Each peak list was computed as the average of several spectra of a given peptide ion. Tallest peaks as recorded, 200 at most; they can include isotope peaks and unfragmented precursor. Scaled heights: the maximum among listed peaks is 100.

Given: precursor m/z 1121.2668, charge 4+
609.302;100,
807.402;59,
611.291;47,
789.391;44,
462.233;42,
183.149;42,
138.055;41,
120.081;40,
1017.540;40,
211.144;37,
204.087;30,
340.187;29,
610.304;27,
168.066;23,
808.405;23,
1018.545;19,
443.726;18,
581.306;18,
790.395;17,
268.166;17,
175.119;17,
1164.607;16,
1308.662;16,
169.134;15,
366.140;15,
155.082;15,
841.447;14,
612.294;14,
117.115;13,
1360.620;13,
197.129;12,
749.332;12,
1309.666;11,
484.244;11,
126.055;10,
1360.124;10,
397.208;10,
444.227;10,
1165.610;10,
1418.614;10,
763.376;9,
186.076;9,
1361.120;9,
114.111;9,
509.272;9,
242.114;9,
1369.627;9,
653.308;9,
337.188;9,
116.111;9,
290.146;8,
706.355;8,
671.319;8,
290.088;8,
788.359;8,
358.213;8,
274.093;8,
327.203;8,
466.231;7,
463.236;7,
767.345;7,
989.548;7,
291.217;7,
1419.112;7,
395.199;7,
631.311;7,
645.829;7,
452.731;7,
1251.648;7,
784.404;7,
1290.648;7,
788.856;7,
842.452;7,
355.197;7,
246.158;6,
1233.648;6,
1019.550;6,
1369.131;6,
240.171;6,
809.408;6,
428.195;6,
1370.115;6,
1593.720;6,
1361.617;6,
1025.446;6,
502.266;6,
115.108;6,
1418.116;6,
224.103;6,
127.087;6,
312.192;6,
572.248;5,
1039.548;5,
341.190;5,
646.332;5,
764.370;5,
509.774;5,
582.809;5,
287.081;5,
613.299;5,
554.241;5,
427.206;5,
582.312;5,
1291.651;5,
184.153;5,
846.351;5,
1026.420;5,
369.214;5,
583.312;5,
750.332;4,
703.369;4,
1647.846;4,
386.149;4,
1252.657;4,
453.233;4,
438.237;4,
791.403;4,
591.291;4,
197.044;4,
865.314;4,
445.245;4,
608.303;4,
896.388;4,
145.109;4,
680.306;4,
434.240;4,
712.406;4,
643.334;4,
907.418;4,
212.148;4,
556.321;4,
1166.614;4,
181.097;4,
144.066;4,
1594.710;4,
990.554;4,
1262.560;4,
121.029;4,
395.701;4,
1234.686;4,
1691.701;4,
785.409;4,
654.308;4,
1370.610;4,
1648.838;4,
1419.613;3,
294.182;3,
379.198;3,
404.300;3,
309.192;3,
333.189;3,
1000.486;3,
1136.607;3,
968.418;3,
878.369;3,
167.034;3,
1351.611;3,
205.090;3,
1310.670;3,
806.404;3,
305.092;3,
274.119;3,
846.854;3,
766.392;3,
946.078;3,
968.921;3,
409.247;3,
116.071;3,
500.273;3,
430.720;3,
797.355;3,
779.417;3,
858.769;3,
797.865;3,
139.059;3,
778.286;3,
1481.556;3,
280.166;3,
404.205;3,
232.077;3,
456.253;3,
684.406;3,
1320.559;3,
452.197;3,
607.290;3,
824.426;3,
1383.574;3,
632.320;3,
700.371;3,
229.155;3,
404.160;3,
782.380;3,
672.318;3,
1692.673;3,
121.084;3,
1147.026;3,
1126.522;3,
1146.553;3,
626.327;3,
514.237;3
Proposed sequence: [+144.1021]-TSEFPTPLFSGPLEPVAC[+57.0215]GSVISEGSPLTEQEESS[+79.9663]PSHDR (very likely, 90%); [+144.1021]-TSEFPTPLFSGPLEPVAC[+57.0215]GSVISEGSPLTEQEES[+79.9663]SPSHDR (long shot, 10%)
Same sequence; the site is what is uncertain.
Modifications: an iTRAQ 4-plex tag on the N-terminus, carbamidomethylation on C18 and phosphorylation on S35
Backbone bonds with an ion: 21 of 39
Organism: Mus musculus
Ion assignments, assuming the first:
b4 609.302
b6 807.402
y5 611.291
b6-H2O 789.391
b3 462.233
PL-CO internal 183.149
F immonium 120.081
b8 1017.540
PL internal 211.144
PLE internal 340.187
b4 iso1 610.304
b6 iso1 808.405
b8 iso1 1018.545
a4 581.306
b6-H2O iso1 790.395
GPL internal 268.166
y1 175.119
b9 1164.607
b11 1308.662
PV-CO internal 169.134
GP internal 155.082
y5 iso1 612.294
reporter 117.115
PV internal 197.129
b11 iso1 1309.666
GPLE internal 397.208
b9 iso1 1165.610
y26++ iso1 1418.614
reporter 114.111
SGP internal 242.114
y26-H3PO4++ iso1 1369.627
reporter 116.111
y2 290.146
b5 706.355
PLF internal 358.213
b3 iso1 463.236
y7-H3PO4 767.345
a8 989.548
y26++ iso2 1419.112
b10 1251.648
b11-H2O 1290.648
SGPL internal 355.197
b1 246.158
b8 iso2 1019.550
y26-H3PO4++ 1369.131
b6 iso2 809.408
PVAC[+57.0215] internal 428.195
y26-H3PO4++ iso2 1370.115
y14-H3PO4 1593.720
PLFSG internal 502.266
reporter 115.108
y26++ 1418.116
SGP-H2O internal 224.103
GP-CO internal 127.087
TPL internal 312.192
PVAC[+57.0215]GS internal 572.248
PLE internal iso1 341.190
C[+57.0215]GS-H2O internal 287.081
y5 iso2 613.299
y3 427.206
a4 iso1 582.312
b11-H2O iso1 1291.651
PL-CO internal iso1 184.153
y14++ 846.351
y18++ 1026.420
b14 1647.846
b10 iso1 1252.657
b6-H2O iso2 791.403
b4-H2O 591.291
y7 865.314
PLFS internal 445.245
y8-H3PO4 896.388
cleaved tag 145.109
a3 434.240
PL internal iso1 212.148
PTPLF internal 556.321
b9 iso2 1166.614
y14-H3PO4 iso1 1594.710
a8 iso1 990.554
y14 1691.701
y26-H3PO4++ iso3 1370.610
b14 iso1 1648.838
y26++ iso3 1419.613
TPL-H2O internal 294.182
b2 333.189
a9 1136.607
b11 iso2 1310.670
C[+57.0215]GS internal 305.092
y14++ iso1 846.854
PTPL internal 409.247
a6 779.417
y6 778.286
y12 1481.556
AC[+57.0215] internal 232.077
y12-H3PO4 1383.574
C[+57.0215]GSV internal 404.160
F immonium iso1 121.084
y4 514.237

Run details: The sample was sourced from Mus musculus. The fragments were produced by HCD.